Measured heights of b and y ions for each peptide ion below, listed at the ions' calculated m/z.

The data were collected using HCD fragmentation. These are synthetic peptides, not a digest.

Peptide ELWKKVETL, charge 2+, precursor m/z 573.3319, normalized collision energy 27
  132.102 [205] "y1"
  233.150 [730] "y2"
  243.134 [320] "b2"
  362.192 [64] "y3"
  429.213 [64] "b3"
  452.269 [897] "y7++"
  457.261 [64] "b7++"
  507.785 [410] "b8++"
  508.811 [487] "y8++"
  589.356 [461] "y5"
  685.403 [141] "b5"
  717.451 [640] "y6"
  784.472 [218] "b6"
  903.530 [999] "y7"
  913.514 [423] "b7"

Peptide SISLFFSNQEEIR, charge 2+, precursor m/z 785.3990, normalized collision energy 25
  175.119 [90] "y1"
  201.123 [280] "b2"
  288.155 [230] "b3"
  288.203 [70] "y2"
  401.239 [100] "b4"
  417.246 [40] "y3"
  511.749 [40] "y8++"
  546.288 [110] "y4"
  548.308 [70] "b5"
  585.283 [140] "y9++"
  641.825 [60] "y10++"
  674.347 [90] "y5"
  685.341 [110] "y11++"
  695.376 [20] "b6"
  788.390 [180] "y6"
  875.422 [679] "y7"
  1022.490 [999] "y8"
  1024.510 [10] "b9"
  1153.552 [10] "b10"
  1169.559 [749] "y9"
  1282.643 [120] "y10"
  1369.675 [260] "y11"

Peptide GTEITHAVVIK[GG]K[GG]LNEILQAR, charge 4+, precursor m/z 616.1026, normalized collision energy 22
  159.076 [170] "b2"
  175.119 [20] "y1"
  244.153 [20] "y4++"
  288.119 [40] "b3"
  374.215 [70] "y3"
  401.203 [20] "b4"
  405.211 [90] "b8++"
  422.238 [30] "y7++"
  454.745 [60] "b9++"
  487.299 [240] "y4"
  511.287 [30] "b10++"
  518.642 [70] "y11+++"
  540.314 [30] "b13+++"
  551.665 [70] "y12+++"
  599.849 [80] "y9++"
  600.383 [90] "y5"
  621.343 [60] "b15+++"
  632.356 [40] "b11++"
  654.053 [50] "y15+++"
  659.037 [80] "b16+++"
  687.736 [190] "y16+++"
  696.732 [30] "b17+++"
  720.918 [170] "y10++"
  725.430 [360] "y17+++"
  729.425 [60] "y6"
  763.097 [80] "b19+++"
  768.445 [999] "y18+++"
  777.460 [170] "y11++"
  809.415 [100] "b8"
  809.967 [50] "b13++"
  826.994 [220] "y12++"
  866.989 [40] "b14++"
  908.484 [70] "b9"
  931.510 [60] "b15++"
  988.052 [30] "b16++"
  1021.568 [30] "b10"

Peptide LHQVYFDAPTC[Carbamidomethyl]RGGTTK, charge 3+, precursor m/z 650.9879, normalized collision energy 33
  147.113 [140] "y1"
  251.150 [999] "b2"
  379.209 [440] "b3"
  390.195 [20] "y7++"
  394.708 [20] "b6++"
  406.230 [20] "y4"
  440.719 [20] "y8++"
  463.251 [50] "y5"
  478.277 [100] "b4"
  489.245 [210] "y9++"
  524.764 [180] "y10++"
  582.277 [20] "y11++"
  619.352 [50] "y6"
  641.341 [70] "b5"
  655.812 [30] "y12++"
  737.343 [30] "y13++"
  773.367 [70] "b13++"
  779.383 [100] "y7"
  786.877 [20] "y14++"
  788.409 [30] "b6"
  850.907 [20] "y15++"
  880.431 [190] "y8"
  903.436 [40] "b7"
  974.473 [20] "b8"
  977.483 [529] "y9"
  1048.520 [360] "y10"
  1163.547 [190] "y11"
  1310.616 [110] "y12"
  1473.679 [100] "y13"

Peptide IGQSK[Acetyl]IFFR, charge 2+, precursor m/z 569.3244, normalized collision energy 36
  171.113 [120] "b2"
  175.119 [250] "y1"
  299.171 [70] "b3"
  322.187 [220] "y2"
  376.726 [20] "y5++"
  386.203 [40] "b4"
  469.256 [609] "y3"
  482.269 [20] "b8++"
  556.309 [30] "b5"
  582.340 [539] "y4"
  752.445 [360] "y5"
  839.477 [999] "y6"
  967.536 [200] "y7"
  1024.557 [959] "y8"

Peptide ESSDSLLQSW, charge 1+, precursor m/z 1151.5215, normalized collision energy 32
  205.097 [469] "y1"
  217.082 [121] "b2"
  292.129 [636] "y2"
  419.141 [333] "b4"
  420.188 [288] "y3"
  506.173 [500] "b5"
  533.272 [197] "y4"
  619.257 [999] "b6"
  732.341 [636] "b7"
  860.400 [212] "b8"
  947.432 [182] "b9"

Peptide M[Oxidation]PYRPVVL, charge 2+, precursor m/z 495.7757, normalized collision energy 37
  132.102 [719] "y1"
  231.170 [370] "y2"
  245.095 [80] "b2"
  282.634 [230] "b4++"
  331.160 [230] "b5++"
  380.694 [130] "b6++"
  408.159 [60] "b3"
  422.258 [40] "y7++"
  427.292 [70] "y4"
  564.260 [210] "b4"
  583.393 [280] "y5"
  661.313 [50] "b5"
  746.456 [589] "y6"
  760.381 [450] "b6"
  843.509 [999] "y7"
  859.449 [100] "b7"

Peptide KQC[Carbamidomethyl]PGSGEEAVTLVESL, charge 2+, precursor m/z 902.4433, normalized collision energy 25
  132.102 [112] "y1"
  219.134 [325] "y2"
  257.161 [25] "b2"
  348.177 [387] "y3"
  417.191 [337] "b3"
  447.245 [237] "y4"
  522.724 [75] "b10++"
  560.329 [112] "y5"
  571.266 [37] "b5"
  572.259 [162] "b11++"
  622.782 [637] "b12++"
  658.298 [87] "b6"
  661.377 [237] "y6"
  679.324 [999] "b13++"
  728.859 [899] "b14++"
  760.445 [37] "y7"
  793.380 [712] "b15++"
  836.896 [412] "b16++"
  844.362 [62] "b8"
  973.404 [87] "b9"
  1044.442 [162] "b10"
  1143.510 [687] "b11"
  1244.558 [200] "b12"
  1357.642 [287] "b13"
  1456.710 [187] "b14"

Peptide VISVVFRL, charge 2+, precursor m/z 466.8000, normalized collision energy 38
  132.102 [50] "y1"
  213.160 [120] "b2"
  288.203 [30] "y2"
  300.192 [30] "b3"
  435.271 [70] "y3"
  534.340 [170] "y4"
  633.408 [120] "y5"
  720.440 [999] "y6"
  833.524 [100] "y7"

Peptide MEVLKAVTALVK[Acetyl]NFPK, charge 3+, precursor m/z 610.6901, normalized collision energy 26
  147.113 [30] "y1"
  244.166 [270] "y2"
  261.090 [350] "b2"
  338.195 [80] "y5++"
  360.159 [150] "b3"
  387.729 [310] "y6++"
  391.234 [70] "y3"
  436.749 [30] "b8++"
  444.271 [360] "y7++"
  472.268 [190] "b9++"
  473.243 [70] "b4"
  479.790 [30] "y8++"
  505.277 [250] "y4"
  528.810 [120] "b10++"
  601.338 [20] "b5"
  663.397 [40] "b12++"
  672.375 [70] "b6"
  675.382 [889] "y5"
  679.414 [120] "y12++"
  735.956 [150] "y13++"
  771.443 [110] "b7"
  774.451 [999] "y6"
  785.490 [430] "y14++"
  793.952 [150] "b14++"
  850.011 [370] "y15++"
  872.491 [90] "b8"
  887.535 [390] "y7"
  943.528 [539] "b9"
  958.572 [160] "y8"
  1056.612 [340] "b10"
  1059.620 [130] "y9"
  1155.681 [110] "b11"
  1158.688 [40] "y10"
  1229.725 [40] "y11"

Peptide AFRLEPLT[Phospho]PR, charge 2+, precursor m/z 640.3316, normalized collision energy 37
  175.119 [210] "y1"
  219.113 [50] "b2"
  272.172 [999] "y2"
  375.214 [90] "b3"
  488.298 [20] "b4"
  617.341 [280] "b5"
  827.477 [50] "b7"